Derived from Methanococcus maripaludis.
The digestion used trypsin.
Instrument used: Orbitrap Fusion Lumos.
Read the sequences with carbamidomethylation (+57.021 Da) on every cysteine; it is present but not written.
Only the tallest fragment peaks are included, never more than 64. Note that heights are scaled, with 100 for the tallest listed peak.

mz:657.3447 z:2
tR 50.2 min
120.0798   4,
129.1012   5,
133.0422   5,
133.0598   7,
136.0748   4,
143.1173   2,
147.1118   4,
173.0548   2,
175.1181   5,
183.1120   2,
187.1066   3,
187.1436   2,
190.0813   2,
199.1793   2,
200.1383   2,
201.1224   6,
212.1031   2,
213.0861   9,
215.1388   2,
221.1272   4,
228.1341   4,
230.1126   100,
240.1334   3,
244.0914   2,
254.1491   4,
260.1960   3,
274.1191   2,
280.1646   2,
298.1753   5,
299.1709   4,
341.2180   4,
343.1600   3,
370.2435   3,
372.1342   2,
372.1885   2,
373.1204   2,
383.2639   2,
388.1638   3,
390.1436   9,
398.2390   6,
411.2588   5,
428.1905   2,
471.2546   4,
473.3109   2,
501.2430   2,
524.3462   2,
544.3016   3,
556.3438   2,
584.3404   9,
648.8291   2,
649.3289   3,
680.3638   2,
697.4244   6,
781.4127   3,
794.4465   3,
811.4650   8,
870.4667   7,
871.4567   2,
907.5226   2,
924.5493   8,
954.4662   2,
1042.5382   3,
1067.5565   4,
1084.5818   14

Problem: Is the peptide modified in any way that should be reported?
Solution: Negative.

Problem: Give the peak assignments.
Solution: C(cam) immonium at 133.0422, y1 at 133.0598, int LN-CO at 200.1383, y2-H2O at 212.1031, y2-NH3 at 213.0861, int LN at 228.1341, y2 at 230.1126, b2-NH3 at 240.1334, int QD at 244.0914, int LC at 274.1191, int ILN at 341.2180, int QDV at 343.1600, y3-H2O at 372.1342, b3 at 372.1885, y3-NH3 at 373.1204, int NLC at 388.1638, y3 at 390.1436, b4 at 471.2546, a5 at 556.3438, b5 at 584.3404, parent-NH3++ at 648.8291, parent-NH3++ iso1 at 649.3289, b6 at 697.4244, b7-NH3 at 794.4465, b7 at 811.4650, b8-NH3 at 907.5226, b8 at 924.5493, b9-NH3 at 1067.5565, b9 at 1084.5818

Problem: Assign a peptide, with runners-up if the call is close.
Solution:
* KQDVILNLCPN | secure

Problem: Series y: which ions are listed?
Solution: y1, y2 and y3.